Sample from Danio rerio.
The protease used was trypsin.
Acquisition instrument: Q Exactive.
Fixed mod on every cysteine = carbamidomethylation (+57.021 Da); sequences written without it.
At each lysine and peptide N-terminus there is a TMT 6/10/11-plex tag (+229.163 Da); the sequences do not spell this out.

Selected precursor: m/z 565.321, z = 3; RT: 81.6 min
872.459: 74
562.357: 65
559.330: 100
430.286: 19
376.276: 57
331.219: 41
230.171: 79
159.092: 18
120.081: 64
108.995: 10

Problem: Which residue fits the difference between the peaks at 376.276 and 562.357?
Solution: The residue matching the gap of 186.081 is tryptophan (W), residue mass 186.079.

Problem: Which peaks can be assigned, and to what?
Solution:
- y1, 376.276
- y2, 562.357
- b1, 331.219
- b2, 430.286
- b3, 559.330
- b6, 872.459
- immonium F, 120.081
- immonium W, 159.092
- whole tag, 230.171

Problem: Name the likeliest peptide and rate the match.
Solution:
1. TVEPTDLFWK | 99%